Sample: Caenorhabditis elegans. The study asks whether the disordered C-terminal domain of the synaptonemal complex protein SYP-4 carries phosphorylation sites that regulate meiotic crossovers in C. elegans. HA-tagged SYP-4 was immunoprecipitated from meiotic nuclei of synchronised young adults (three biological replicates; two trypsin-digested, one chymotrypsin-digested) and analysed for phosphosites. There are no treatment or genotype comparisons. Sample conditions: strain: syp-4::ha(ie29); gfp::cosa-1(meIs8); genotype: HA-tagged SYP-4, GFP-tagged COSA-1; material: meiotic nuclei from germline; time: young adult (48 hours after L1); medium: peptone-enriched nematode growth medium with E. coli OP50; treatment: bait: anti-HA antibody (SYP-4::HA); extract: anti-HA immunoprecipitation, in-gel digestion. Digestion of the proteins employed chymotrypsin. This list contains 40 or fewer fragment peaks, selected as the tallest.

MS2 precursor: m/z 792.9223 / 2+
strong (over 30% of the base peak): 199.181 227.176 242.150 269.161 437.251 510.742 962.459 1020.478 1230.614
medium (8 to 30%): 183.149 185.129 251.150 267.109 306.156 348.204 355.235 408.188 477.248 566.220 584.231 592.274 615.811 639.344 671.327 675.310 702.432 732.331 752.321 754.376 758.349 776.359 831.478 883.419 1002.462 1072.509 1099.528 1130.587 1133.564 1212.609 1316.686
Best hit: ILQPIHEDTTPAHL, 0.99
Modified residues: none
Calculated monoisotopic mass: 1583.8308 Da
Matched intensity: 78%
Bond coverage: 9 of 13
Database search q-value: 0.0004
From protein: K Homology domain-containing protein (CELE_E02D9.1, Q8MXD9)
Specificity: one end was not made by the enzyme
Peak identities:
199.181,a2
227.176,b2
242.150,int LQ
251.150,y2-18
267.109,int HE
269.161,y2
306.156,int PAH
348.204,int PIH
355.235,b3
437.251,y4
477.248,int PIHE
510.742,y9^2
592.274,int PIHED
615.811,y11^2
639.344,y6
671.327,y12-17^2
702.432,b6
754.376,y7
831.478,b7
883.419,y8
1002.462,y9-18
1020.478,y9
1130.587,b10-18
1133.564,y10
1212.609,y11-18
1230.614,y11
1316.686,b12